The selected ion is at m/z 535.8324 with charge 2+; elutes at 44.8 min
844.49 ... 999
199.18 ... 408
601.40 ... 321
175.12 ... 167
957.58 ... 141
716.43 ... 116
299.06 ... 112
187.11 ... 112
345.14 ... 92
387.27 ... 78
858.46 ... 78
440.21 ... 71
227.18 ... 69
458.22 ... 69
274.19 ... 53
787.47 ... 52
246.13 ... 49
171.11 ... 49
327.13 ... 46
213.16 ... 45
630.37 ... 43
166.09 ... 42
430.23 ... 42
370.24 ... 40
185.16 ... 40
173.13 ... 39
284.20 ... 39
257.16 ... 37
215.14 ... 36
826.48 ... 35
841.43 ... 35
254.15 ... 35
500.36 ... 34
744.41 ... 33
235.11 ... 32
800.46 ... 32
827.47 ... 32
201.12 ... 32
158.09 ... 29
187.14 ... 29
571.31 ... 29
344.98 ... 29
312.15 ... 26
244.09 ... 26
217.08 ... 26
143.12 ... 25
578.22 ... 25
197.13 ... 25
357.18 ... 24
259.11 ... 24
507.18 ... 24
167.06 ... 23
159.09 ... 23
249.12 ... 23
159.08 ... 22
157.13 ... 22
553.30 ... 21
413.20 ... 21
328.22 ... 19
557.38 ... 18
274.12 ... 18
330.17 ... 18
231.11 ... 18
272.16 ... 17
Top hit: IIGADTIIVR
Probability: 99%
Theoretical neutral mass: 1069.6495 Da
Error: +0.7 ppm
From protein: Probable endonuclease LCL3 (MMYC01_207654, A0A175VX81)
Organism: Madurella mycetomatis
Precursor neutral mass: 1069.650 Da
Fragment ions: 175.12 [y1], 274.19 [y2], 387.27 [y3], 500.36 [y4], 601.40 [y5], 716.43 [y6], 787.47 [y7], 844.49 [y8], 957.58 [y9], 227.18 [b2], 284.20 [b3], 571.31 [b6], 158.09 [y1-NH3], 257.16 [y2-NH3], 370.24 [y3-NH3], 826.48 [y8-H2O], 827.47 [y8-NH3], 553.30 [b6-H2O], 199.18 [a2], 143.12 [internal-IG-CO], 171.11 [internal-IG], 185.16 [internal-IV-CO], 187.14 [internal-TI-CO], 197.13 [internal-TI-H2O], 213.16 [internal-IV], 215.14 [internal-TI], 217.08 [internal-DT], 244.09 [internal-GAD], 312.15 [internal-DTI-H2O], 328.22 [internal-TII], 330.17 [internal-DTI], 345.14 [internal-GADT], 357.18 [internal-IGAD]

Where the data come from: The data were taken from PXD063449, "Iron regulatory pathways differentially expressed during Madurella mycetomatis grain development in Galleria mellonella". The sample was sourced from Madurella mycetomatis. The sample: strain: MM55; material: mycelia; treatment: iron limitation; time: 7 days; medium: iron-deplete yeast nitrogen base with glucose and glutamine, pH 6.5; extract: SDS lysate, FASP tryptic digest. Protease used: trypsin. Acquired on Q Exactive with HCD.